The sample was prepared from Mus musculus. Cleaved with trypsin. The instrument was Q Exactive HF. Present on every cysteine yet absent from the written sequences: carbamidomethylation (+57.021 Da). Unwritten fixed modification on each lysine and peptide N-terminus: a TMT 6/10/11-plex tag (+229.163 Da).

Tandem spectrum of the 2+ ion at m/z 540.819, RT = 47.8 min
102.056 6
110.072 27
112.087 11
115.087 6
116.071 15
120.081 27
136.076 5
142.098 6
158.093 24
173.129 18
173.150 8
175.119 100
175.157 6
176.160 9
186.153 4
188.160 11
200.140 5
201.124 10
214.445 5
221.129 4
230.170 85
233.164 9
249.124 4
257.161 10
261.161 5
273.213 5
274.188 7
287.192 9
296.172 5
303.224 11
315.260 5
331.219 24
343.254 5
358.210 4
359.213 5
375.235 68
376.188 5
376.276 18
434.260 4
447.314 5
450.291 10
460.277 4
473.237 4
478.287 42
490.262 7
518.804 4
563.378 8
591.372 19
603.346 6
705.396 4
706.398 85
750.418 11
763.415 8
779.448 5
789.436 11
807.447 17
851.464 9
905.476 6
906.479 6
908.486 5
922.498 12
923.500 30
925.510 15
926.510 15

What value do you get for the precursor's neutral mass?
Taking the proton mass 1.00728 off the m/z and then multiplying by 2 gives 1079.623 Da.

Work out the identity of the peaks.
175.12 = y1 +R, 274.19 = y2 +V, 375.24 = y3 +T, 490.26 = y4 +D, 603.35 = y5 +I, 750.42 = y6 +F, 331.22 = b1 +T, 478.29 = b2 +F, 591.37 = b3 +I, 706.40 = b4 +D, 807.45 = b5 +T, 158.09 = y1-NH3, 257.16 = y2-NH3, 358.21 = y3-NH3, 473.24 = y4-NH3, 460.28 = b2-H2O, 789.44 = b5-H2O, 303.22 = a1, 450.29 = a2, 563.38 = a3, 779.45 = a5, 173.13 = internal TV-CO, 201.12 = internal TV, 233.16 = internal FI-CO, 261.16 = internal FI, 376.19 = internal FID, 112.09 = immonium R-NH3, 120.08 = immonium F, 230.17 = whole tag

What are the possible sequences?
TFIDTVR (confident, 99%)